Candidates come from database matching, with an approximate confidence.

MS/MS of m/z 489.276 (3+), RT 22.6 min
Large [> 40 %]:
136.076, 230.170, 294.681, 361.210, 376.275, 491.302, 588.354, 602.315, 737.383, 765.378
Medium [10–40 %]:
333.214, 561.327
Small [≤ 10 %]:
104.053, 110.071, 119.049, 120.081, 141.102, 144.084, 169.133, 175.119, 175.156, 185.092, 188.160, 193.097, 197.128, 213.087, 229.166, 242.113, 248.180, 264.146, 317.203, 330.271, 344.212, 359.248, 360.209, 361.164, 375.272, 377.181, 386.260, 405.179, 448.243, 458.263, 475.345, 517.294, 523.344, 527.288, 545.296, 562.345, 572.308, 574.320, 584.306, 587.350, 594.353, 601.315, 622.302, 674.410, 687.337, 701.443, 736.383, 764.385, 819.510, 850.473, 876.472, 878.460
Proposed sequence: [+229.1629]-MPSGYIPDK[+229.1629] 99%
Modifications: a TMT 6/10/11-plex tag on the N-terminus and a TMT 6/10/11-plex tag on K9
Molecular formula: C61[13C]8H110N12[15N]2O18S
Theoretical neutral mass: 1464.8052 Da
Matched intensity: 85%
Cleavages seen: 8 of 8
Observed mass: 1464.806 Da
What each peak is:
y1+: 376.275
y2+: 491.302
y3+: 588.354
y3++: 294.681
y4+: 701.443
b1+: 361.210
b2+: 458.263
b3+: 545.296
b4+: 602.315
b5+: 765.378
b6+: 878.460
y1-NH3+: 359.248
b3-H2O+: 527.288
b4-H2O+: 584.306
a1+: 333.214
a4+: 574.320
a5+: 737.383
a6+: 850.473
int. PS: 185.092
int. PD: 213.087
int. PSG: 242.113
int. PSGY: 405.179
immonium M: 104.053
immonium Y: 136.076
intact tag: 230.170

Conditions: Organism(s): Gallus gallus. The digestion used trypsin. The spectra come from Q Exactive Plus, and fragmentation was by HCD.